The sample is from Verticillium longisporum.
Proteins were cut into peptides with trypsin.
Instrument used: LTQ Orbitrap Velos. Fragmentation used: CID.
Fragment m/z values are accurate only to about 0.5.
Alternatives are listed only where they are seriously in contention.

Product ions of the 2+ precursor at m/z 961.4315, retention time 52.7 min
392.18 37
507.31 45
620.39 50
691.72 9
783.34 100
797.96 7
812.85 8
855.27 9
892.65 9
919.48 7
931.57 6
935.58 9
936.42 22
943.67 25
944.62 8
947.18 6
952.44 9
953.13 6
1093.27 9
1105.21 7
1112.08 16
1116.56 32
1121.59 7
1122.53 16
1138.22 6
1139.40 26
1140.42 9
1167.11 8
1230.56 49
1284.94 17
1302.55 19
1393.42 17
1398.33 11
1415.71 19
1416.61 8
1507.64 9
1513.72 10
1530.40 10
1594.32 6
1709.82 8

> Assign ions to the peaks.
392.18 y3+ +C(+57.02)GR | 507.31 y4+ +D | 620.39 y5+ +L | 783.34 y6+ +Y | 1116.56 y8+ +FW | 1230.56 y9+ +N | 1393.42 y10+ +Y | 1507.64 y11+ +N | 797.96 y12++ +S | 1709.82 y13+ +D | 855.27 y13++ | 1139.40 b9+ | 1302.55 b10+ +Y | 1415.71 b11+ +L | 935.58 b8-H2O+ | 936.42 b8-NH3+ | 1121.59 b9-H2O+ | 1122.53 b9-NH3+ | 1513.72 b12-NH3+ | 1140.42 b9+ isotope | 1416.61 b11+ isotope

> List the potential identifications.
{"VIDSNYNFWYLDC(+57.02)GR": "confident, 99%"}

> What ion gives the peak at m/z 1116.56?
Peak m/z 1116.56 -> y8+: the last 8 residues (FWYLDCGR), charge 1+.

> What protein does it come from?
beta-N-acetylhexosaminidase (BN1723_007328, A0A0G4NKU9), residues 997 to 1011; the same sequence is also encoded elsewhere (other genes: 3).